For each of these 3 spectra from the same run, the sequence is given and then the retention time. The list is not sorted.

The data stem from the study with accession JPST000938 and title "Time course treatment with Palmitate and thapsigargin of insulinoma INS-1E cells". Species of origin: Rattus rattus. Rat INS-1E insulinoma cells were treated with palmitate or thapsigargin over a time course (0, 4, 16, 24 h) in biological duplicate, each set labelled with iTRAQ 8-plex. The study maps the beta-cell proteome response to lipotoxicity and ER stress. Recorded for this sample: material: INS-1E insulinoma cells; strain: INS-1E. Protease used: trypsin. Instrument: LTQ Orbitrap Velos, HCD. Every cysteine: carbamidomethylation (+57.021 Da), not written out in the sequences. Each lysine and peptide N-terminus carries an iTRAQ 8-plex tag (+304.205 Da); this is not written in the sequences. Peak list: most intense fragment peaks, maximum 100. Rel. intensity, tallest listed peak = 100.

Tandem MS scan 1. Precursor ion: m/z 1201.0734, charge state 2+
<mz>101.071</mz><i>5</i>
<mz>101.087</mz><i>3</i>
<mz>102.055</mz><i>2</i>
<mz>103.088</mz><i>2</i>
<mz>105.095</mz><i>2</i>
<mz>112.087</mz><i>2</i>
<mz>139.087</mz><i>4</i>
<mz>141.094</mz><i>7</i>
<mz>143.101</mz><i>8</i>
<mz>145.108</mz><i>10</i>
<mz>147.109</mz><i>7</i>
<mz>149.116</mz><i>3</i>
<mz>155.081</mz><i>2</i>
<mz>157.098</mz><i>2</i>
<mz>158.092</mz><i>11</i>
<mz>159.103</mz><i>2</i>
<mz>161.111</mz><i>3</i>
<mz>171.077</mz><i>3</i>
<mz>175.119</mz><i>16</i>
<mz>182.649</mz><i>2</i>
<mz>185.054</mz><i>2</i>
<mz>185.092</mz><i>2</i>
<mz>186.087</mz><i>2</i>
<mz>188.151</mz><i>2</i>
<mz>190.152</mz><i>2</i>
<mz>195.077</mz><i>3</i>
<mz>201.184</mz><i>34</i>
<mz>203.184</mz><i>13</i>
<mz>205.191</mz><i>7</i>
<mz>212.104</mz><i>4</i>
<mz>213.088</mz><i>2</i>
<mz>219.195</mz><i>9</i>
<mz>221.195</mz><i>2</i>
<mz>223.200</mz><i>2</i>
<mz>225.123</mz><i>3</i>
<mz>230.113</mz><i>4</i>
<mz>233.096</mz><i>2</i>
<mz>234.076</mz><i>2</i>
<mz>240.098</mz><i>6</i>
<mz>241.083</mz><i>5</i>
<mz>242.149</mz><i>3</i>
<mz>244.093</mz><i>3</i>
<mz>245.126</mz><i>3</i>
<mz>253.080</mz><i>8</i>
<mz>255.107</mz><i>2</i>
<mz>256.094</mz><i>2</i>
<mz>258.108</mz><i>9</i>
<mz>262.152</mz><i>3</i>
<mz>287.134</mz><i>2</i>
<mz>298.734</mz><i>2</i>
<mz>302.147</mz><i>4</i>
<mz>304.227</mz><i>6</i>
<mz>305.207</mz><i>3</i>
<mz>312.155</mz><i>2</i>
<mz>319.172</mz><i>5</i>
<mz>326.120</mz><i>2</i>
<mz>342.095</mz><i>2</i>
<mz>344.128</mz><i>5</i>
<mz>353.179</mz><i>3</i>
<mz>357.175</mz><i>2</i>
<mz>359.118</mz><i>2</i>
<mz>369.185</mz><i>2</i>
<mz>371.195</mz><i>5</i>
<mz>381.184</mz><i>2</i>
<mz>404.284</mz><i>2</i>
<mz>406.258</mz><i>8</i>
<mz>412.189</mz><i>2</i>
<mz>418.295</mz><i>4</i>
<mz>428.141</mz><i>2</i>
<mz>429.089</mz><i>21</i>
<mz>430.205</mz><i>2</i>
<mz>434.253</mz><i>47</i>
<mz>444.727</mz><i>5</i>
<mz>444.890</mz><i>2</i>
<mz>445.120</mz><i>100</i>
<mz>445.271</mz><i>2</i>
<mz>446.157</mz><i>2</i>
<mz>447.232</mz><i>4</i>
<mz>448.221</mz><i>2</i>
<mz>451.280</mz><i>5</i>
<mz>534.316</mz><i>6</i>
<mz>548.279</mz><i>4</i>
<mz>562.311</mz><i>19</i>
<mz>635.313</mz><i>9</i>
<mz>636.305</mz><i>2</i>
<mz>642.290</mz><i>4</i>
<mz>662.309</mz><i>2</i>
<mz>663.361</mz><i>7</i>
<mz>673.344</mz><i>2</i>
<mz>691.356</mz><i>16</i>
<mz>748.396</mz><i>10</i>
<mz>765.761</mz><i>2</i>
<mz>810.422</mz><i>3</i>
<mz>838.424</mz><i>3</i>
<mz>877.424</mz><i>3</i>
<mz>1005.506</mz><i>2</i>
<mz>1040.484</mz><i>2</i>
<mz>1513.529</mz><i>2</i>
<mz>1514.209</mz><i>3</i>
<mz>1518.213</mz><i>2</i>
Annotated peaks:
- 175.119: y1
- 262.152: y2
- 319.172: y3
- 447.232: y4
- 548.279: y5
- 635.313: y6
- 748.396: y7
- 1005.506: y9
- 434.253: b1
- 562.311: b2
- 691.356: b3
- 838.424: b4
- 1040.484: b6
- 158.092: y1-NH3
- 245.126: y2-NH3
- 302.147: y3-NH3
- 430.205: y4-NH3
- 673.344: b3-H2O
- 406.258: a1
- 534.316: a2
- 663.361: a3
- 810.422: a4
- 287.134: internal-TQG
- 353.179: internal-ELQ-H2O
- 357.175: internal-NEL
- 359.118: internal-DNE
- 371.195: internal-ELQ
- 446.157: internal-SDNE
- 101.071: imm. Q
- 102.055: imm. E
- 112.087: imm. R-NH3
Possible sequences:
1. EQEFSDNELQELSTQGSR (almost certain, 99%)
Eluted at 41.3 min

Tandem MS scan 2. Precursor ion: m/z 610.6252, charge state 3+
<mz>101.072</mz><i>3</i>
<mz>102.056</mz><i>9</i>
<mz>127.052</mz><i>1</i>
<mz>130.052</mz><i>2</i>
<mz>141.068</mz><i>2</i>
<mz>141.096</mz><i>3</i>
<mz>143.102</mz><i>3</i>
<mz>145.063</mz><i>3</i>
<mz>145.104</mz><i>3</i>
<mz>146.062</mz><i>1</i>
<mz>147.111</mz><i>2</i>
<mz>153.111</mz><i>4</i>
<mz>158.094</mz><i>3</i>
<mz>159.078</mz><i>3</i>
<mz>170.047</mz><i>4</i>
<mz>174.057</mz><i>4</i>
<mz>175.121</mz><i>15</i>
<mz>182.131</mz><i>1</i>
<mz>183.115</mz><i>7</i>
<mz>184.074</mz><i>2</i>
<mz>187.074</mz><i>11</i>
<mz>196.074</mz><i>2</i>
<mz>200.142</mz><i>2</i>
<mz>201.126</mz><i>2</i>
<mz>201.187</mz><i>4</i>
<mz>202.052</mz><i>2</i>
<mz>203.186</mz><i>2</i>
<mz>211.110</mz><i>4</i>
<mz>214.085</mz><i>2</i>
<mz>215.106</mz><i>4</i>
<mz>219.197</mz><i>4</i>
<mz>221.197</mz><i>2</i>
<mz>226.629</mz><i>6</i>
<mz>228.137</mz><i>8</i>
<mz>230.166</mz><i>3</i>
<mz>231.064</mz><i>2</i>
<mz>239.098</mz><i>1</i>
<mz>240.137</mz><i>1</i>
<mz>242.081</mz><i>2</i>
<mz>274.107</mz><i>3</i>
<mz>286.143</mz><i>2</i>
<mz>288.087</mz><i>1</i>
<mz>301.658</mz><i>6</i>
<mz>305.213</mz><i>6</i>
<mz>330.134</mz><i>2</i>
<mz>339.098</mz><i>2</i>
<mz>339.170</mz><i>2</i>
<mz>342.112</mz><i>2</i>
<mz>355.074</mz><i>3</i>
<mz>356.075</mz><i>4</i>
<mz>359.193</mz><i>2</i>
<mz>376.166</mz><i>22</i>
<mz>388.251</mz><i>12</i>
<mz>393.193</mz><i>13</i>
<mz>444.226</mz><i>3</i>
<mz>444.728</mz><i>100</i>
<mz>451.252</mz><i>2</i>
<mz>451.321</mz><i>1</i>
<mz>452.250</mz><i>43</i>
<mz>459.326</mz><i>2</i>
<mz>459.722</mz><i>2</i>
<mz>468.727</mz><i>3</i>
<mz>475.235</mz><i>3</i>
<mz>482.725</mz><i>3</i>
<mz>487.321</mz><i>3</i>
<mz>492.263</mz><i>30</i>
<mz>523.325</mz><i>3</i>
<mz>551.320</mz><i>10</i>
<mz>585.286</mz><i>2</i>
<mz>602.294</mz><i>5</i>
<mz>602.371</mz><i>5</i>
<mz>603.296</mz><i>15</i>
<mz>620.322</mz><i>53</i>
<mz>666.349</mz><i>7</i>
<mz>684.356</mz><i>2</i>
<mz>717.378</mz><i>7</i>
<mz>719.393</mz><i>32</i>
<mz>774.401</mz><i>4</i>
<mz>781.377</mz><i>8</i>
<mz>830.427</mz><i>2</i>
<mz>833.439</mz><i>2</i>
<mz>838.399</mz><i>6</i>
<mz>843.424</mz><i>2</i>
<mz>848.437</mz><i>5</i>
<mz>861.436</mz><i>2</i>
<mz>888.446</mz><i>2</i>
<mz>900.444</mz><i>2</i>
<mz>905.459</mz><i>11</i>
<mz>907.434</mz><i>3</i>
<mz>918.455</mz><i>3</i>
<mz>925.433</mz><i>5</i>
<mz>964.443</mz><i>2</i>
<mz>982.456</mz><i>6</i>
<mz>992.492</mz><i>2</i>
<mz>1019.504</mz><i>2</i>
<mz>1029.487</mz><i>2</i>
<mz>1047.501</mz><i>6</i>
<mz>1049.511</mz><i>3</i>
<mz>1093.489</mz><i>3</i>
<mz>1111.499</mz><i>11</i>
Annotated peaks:
- 175.121: y1
- 393.193: y2
- 492.263: y3
- 620.322: y4
- 719.393: y5
- 848.437: y6
- 905.459: y7
- 992.492: y8
- 1049.511: y9
- 452.250: b1
- 551.320: b2
- 666.349: b3
- 781.377: b4
- 838.399: b5
- 925.433: b6
- 982.456: b7
- 1111.499: b8
- 158.094: y1-NH3
- 376.166: y2-NH3
- 475.235: y3-NH3
- 603.296: y4-NH3
- 830.427: y6-H2O
- 444.226: y7-H2O 2+
- 487.321: b2-CH4SO
- 717.378: b4-CH4SO
- 774.401: b5-CH4SO
- 861.436: b6-CH4SO
- 918.455: b7-CH4SO
- 964.443: b7-H2O
- 1047.501: b8-CH4SO
- 1093.489: b8-H2O
- 523.325: a2
- 127.052: internal-GS-H2O
- 145.063: internal-GS
- 159.078: internal-GE-CO
- 187.074: internal-GE
- 200.142: internal-VQ-CO
- 215.106: internal-VD
- 228.137: internal-VQ
- 231.064: internal-DD
- 274.107: internal-SGE
- 286.143: internal-GEV
- 288.087: internal-DDG
- 330.134: internal-VDD
- 101.072: imm. Q
- 102.056: imm. E
- 305.213: tag ion
Possible sequences:
1. M(ox)VDDGSGEVQVW(diox)R (highly likely, 90%)
Eluted at 34.6 min

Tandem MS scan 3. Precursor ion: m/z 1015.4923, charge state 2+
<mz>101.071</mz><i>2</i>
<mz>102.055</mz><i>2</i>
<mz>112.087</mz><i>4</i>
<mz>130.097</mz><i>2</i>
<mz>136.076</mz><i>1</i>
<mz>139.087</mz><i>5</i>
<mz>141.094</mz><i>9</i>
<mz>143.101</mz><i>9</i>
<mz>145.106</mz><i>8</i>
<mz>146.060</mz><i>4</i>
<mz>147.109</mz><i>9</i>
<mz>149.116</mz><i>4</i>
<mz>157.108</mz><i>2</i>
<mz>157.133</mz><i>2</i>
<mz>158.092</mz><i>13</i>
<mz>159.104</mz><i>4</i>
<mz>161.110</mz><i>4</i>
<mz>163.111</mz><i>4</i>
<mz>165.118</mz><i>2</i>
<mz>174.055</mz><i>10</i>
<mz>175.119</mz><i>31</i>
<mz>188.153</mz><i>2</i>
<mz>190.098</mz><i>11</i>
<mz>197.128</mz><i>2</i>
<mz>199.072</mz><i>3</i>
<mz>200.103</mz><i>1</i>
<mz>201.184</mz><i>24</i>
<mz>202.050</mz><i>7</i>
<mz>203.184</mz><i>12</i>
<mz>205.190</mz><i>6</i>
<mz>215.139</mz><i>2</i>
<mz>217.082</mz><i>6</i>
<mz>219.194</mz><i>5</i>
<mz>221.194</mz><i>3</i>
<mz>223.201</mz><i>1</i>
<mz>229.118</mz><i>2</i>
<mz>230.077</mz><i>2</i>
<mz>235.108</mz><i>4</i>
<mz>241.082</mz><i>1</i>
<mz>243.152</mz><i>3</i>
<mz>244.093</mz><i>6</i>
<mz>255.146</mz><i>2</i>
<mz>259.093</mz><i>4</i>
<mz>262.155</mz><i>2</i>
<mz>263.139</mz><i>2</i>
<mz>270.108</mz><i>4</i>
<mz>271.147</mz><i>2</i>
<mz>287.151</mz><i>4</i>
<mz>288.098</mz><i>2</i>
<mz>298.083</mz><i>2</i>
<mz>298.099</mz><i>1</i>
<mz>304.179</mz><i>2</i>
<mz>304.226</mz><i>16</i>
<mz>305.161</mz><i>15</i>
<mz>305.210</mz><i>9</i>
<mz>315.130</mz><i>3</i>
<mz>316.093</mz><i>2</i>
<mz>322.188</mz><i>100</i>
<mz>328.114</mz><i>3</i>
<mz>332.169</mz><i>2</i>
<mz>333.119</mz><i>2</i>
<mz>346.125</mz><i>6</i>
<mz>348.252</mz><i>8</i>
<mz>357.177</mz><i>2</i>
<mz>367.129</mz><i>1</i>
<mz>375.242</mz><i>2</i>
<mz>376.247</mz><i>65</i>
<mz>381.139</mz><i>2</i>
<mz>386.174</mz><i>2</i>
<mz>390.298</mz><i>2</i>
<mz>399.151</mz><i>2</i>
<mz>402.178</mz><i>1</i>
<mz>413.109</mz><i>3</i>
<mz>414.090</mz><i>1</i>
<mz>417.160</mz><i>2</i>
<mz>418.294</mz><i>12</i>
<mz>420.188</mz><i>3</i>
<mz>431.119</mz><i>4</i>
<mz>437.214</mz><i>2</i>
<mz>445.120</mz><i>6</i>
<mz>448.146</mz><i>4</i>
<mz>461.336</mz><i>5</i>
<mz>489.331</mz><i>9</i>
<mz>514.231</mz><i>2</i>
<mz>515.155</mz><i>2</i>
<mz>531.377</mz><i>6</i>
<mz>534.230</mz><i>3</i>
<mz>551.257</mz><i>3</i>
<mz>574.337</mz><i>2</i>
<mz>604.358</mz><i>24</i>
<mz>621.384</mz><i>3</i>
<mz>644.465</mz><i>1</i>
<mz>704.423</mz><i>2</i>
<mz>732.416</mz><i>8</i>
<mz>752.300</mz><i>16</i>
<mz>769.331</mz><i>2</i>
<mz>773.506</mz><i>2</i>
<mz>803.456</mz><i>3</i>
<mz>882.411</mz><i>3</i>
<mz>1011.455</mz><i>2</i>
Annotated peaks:
- 175.119: y1
- 322.188: y2
- 437.214: y3
- 551.257: y4
- 769.331: y5
- 882.411: y6
- 1011.455: y7
- 376.247: b1
- 489.331: b2
- 604.358: b3
- 732.416: b4
- 803.456: b5
- 157.108: y1-H2O
- 158.092: y1-NH3
- 304.179: y2-H2O
- 305.161: y2-NH3
- 420.188: y3-NH3
- 534.230: y4-NH3
- 752.300: y5-NH3
- 348.252: a1
- 461.336: a2
- 704.423: a4
- 199.072: internal-SE-H2O
- 200.103: internal-QA
- 217.082: internal-SE
- 229.118: internal-LD
- 230.077: internal-ND
- 241.082: internal-EE-H2O
- 244.093: internal-DQ
- 259.093: internal-EE
- 315.130: internal-DQA
- 328.114: internal-SEE-H2O
- 333.119: internal-W(diox)N
- 346.125: internal-SEE
- 357.177: internal-LDQ
- 417.160: internal-ASEE
- 448.146: internal-W(diox)ND
- 101.071: imm. Q
- 102.055: imm. E
- 112.087: imm. R-NH3
- 305.210: tag ion
Possible sequences:
1. ALDQASEEIW(diox)NDFR (highly likely, 90%)
Eluted at 49.0 min